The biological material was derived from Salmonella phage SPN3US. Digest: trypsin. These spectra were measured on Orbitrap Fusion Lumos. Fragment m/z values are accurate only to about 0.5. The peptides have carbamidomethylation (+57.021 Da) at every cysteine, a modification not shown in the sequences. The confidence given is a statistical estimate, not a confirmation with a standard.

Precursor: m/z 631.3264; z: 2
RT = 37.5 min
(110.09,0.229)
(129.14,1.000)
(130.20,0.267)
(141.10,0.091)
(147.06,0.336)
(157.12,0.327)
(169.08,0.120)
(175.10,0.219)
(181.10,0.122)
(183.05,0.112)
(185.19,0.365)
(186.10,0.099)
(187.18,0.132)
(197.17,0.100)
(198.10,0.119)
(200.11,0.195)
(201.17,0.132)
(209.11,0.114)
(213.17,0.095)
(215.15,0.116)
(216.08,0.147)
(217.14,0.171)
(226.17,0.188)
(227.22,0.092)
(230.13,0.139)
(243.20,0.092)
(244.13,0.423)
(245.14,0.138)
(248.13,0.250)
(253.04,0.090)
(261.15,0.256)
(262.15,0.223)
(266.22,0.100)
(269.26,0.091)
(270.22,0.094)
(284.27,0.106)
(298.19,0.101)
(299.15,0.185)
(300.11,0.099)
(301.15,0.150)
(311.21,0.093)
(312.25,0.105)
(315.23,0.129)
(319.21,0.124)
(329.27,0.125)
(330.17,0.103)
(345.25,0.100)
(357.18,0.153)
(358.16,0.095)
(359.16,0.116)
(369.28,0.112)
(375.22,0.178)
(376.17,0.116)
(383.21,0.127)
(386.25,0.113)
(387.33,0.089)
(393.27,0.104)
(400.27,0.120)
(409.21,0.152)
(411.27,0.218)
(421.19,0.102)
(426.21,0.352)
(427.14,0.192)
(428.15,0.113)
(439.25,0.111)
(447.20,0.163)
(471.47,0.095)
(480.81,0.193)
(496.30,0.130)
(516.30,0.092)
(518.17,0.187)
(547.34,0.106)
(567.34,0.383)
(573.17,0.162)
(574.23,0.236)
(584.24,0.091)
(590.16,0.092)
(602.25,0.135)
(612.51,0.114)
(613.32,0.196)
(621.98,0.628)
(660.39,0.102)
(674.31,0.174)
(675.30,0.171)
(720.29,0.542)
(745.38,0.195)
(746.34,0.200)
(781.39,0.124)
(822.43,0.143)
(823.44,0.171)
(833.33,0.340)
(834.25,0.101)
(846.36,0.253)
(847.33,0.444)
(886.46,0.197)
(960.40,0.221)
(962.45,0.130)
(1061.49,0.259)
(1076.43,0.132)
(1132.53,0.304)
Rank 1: ETAHYIIDATK
Assignment confidence: very strong
Modifications: none
Calculated mass: 1260.6350 Da
Precursor mass error: +2.6 ppm
Bonds covered: 8 of 10
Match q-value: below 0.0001
Observed mass: 1260.638 Da
Order not fixed by the main ion series: T2-A3, I7-D8
Peaks accounted for: 110.09 -> immonium H; 129.14 -> y1-H2O+; 147.06 -> y1+; 213.17 -> b2-H2O+; 230.13 -> y2-H2O+; 248.13 -> y2+; 319.21 -> y3+; 421.19 -> b4-H2O+; 439.25 -> b4+; 480.81 -> y8++; 547.34 -> y5+; 584.24 -> b5-H2O+; 602.25 -> b5+; 621.98 -> precursor-H2O++; 660.39 -> y6+; 823.44 -> y7+; 960.40 -> y8+; 1132.53 -> y10+